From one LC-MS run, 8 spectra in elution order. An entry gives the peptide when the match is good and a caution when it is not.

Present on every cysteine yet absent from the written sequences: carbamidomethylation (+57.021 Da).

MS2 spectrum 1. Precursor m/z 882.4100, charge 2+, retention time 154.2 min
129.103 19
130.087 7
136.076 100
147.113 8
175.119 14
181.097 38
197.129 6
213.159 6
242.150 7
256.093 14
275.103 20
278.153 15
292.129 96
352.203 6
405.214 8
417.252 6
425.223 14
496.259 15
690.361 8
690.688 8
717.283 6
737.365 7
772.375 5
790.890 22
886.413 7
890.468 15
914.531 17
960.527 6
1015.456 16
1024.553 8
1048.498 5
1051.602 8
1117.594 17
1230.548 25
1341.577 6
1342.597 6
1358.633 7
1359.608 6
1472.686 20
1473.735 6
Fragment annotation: {"y1+": 147.113, "y2+": 278.153, "y3+": 425.223, "y4+": 496.259, "y6+": 772.375, "y7+": 886.413, "y8+": 1015.456, "y10+": 1230.548, "b2+": 292.129, "b3+": 405.214, "y1-H2O+": 129.103, "y1-NH3+": 130.087, "y11-NH3+": 1341.577, "b2-NH3+": 275.103, "QL internal": 242.150, "Imm-Y": 136.076}
Putative IDs:
  YQLQSQENFEAFMK at M+1 0.65
  YQLQ(deam)SQENFEAFMK 0.25

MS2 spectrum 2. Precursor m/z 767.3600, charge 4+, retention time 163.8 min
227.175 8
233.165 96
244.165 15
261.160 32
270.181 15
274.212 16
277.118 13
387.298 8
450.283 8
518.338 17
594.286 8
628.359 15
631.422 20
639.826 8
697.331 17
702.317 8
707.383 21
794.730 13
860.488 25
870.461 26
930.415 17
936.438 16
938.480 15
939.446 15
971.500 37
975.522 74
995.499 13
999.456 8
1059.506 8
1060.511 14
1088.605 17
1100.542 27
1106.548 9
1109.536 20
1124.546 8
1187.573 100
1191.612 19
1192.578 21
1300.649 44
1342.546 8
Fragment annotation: {"y3+": 450.283, "y5+": 707.383, "y6+": 870.461, "y7+": 971.500, "y8+": 1100.542, "y9+": 1187.573, "y9++": 594.286, "y10+": 1300.649, "b2+": 261.160, "a2+": 233.165, "FE internal": 277.118}
Putative IDs:
  LFEGENEHLSSMNNYLSETYQEFRK at M+1 0.65
  LFEGENEHLSSMN(deam)NYLSETYQEFRK 0.15
  LFEGENEHLSSMNN(deam)YLSETYQEFRK 0.10

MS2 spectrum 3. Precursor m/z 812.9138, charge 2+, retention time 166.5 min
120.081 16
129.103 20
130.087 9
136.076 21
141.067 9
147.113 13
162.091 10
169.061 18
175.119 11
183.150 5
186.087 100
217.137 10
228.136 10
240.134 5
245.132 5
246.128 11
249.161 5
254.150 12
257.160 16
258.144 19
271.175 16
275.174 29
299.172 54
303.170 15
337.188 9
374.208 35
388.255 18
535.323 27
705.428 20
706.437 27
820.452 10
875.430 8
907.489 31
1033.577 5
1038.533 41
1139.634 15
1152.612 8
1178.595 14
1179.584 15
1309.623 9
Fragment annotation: {"y1+": 147.113, "y2+": 275.174, "y3+": 388.255, "y4+": 535.323, "y6+": 705.428, "y7+": 820.452, "y8+": 907.489, "y9+": 1038.533, "b2+": 186.087, "b3+": 299.172, "y1-H2O+": 129.103, "y1-NH3+": 130.087, "y2-H2O+": 257.160, "y2-NH3+": 258.144, "y10-NH3+": 1178.595, "y11-NH3+": 1309.623, "b2-NH3+": 169.061, "a3+": 271.175, "IM-CO internal": 217.137, "NI internal": 228.136, "IM internal": 245.132, "Imm-F": 120.081}
Putative IDs:
  ANIMR(cit)MSDGLFLQK 0.99

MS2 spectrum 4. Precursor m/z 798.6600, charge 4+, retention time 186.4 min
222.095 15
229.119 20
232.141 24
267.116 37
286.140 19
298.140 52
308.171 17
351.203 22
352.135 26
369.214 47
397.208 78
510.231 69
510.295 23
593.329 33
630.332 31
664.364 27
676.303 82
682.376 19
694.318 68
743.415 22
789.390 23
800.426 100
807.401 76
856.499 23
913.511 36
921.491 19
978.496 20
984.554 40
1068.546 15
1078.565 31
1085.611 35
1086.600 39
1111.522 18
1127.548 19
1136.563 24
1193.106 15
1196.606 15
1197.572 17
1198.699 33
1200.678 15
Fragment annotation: {"y5+": 630.332, "y6+": 743.415, "y7+": 856.499, "y16++": 978.496, "b3+": 308.171, "b5+": 510.231, "b7+": 694.318, "b8+": 807.401, "b15++": 789.390, "y19-NH3++": 1127.548, "b7-H2O+": 676.303}
Putative IDs:
  HAVSDPSILDSLDLNEDEREVLINNINR at M+1 0.85

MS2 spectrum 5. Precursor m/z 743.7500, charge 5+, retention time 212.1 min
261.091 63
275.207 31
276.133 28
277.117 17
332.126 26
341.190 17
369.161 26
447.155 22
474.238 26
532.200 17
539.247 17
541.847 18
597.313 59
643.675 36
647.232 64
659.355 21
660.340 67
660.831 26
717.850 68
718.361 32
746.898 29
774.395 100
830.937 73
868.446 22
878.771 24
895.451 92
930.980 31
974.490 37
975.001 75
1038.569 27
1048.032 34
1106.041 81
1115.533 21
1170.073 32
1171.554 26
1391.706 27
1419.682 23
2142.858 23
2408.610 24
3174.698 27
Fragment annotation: {"y2+": 275.207, "y9+": 1038.569, "y12++": 660.340, "y13++": 717.850, "y14++": 774.395, "y15++": 830.937, "y16++": 895.451, "y16+++": 597.313, "y17++": 930.980, "y18++": 974.490, "y19++": 1048.032, "y21++": 1170.073, "b4+": 447.155, "b6+": 647.232, "ME internal": 261.091, "FQ internal": 276.133, "MEA internal": 332.126, "PTFQ internal": 474.238}
Putative IDs:
  ADMEAEAPTFQALEDFSAELIDSGHHASPEIEKK at M+1 0.50
  ADMEAEAPTFQ(deam)ALEDFSAELIDSGHHASPEIEKK 0.35

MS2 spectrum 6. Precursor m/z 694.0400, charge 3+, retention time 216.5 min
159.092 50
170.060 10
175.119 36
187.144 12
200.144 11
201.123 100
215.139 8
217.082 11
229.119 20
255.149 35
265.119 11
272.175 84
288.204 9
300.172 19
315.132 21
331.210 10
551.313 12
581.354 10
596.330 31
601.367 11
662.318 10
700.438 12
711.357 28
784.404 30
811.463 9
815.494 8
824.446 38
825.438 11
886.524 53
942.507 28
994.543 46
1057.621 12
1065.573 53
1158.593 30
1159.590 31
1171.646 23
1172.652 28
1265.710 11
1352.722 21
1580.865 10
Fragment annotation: {"y1+": 175.119, "y3+": 331.210, "y5+": 596.330, "y6+": 711.357, "y7+": 824.446, "y9+": 994.543, "y10+": 1065.573, "y12+": 1265.710, "y13+": 1352.722, "y15+": 1580.865, "b2+": 300.172, "a2+": 272.175, "LS internal": 201.123, "DL internal": 229.119, "AQD internal": 315.132, "Imm-W": 159.092}
Putative IDs:
  WIAQDLSSLAGLLDQHGVR at M+1 0.90

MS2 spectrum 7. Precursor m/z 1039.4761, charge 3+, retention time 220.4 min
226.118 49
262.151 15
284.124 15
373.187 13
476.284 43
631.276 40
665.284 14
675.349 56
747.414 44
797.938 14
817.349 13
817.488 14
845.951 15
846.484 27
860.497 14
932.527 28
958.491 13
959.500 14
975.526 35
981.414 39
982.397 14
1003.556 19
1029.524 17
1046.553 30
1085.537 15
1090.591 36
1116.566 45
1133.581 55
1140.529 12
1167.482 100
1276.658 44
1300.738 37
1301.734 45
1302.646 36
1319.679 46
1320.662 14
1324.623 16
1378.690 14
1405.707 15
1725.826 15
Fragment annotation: {"y2+": 262.151, "y4+": 476.284, "y6+": 747.414, "y7+": 860.497, "y8+": 975.526, "y9+": 1046.553, "y10+": 1133.581, "y11+": 1319.679, "b7+": 665.284, "b10+": 981.414, "b11+": 1167.482, "y8-NH3+": 958.491, "y9-NH3+": 1029.524, "y10-NH3+": 1116.566, "y11-NH3+": 1302.646, "PQ internal": 226.118, "PQF internal": 373.187, "PQFEE internal": 631.276, "PQFEEW internal": 817.349, "y8-NH3+ 13C": 959.500}
Putative IDs:
  ANHGPGMAMNWPQFEEWSADLNR(cit)TLSR 0.90

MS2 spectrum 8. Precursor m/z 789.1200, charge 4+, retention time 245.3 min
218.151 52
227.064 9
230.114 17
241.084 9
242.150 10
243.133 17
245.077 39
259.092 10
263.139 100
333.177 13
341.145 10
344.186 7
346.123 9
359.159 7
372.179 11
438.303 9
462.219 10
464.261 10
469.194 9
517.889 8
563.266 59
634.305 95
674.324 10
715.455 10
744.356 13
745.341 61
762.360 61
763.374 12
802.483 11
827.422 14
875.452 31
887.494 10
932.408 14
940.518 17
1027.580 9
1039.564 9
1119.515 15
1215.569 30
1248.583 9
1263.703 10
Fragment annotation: {"y2+": 218.151, "y3+": 333.177, "y4+": 462.219, "y5+": 563.266, "y6+": 634.305, "y7+": 762.360, "y8+": 875.452, "y10+": 1119.515, "y11+": 1248.583, "b6+": 674.324, "b8+": 932.408, "y7-H2O+": 744.356, "y7-NH3+": 745.341, "ED-H2O internal": 227.064, "TQ internal": 230.114, "EE-H2O internal": 241.084, "QL internal": 242.150, "LE internal": 243.133, "ED internal": 245.077, "EE internal": 259.092, "ETQ-H2O internal": 341.145, "TED internal": 346.123, "ETQ internal": 359.159, "LEE internal": 372.179}
Putative IDs:
  ALETQMEEMKTQLEELEDELQATEDAK at M+1 0.90

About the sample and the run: Sample source (organism): Homo sapiens. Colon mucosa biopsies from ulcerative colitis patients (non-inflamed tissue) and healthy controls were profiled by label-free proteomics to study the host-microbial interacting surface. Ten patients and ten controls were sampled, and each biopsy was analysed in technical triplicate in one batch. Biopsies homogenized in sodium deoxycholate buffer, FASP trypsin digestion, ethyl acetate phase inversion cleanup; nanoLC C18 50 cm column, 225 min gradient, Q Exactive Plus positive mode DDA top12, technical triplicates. Recorded for this sample: material: colon mucosa biopsy (sigmoid); clinical group: healthy control; method: nanoLC C18, Q Exactive Plus, positive DDA, label-free. The digest was prepared with trypsin. Precursor fragmentation: HCD.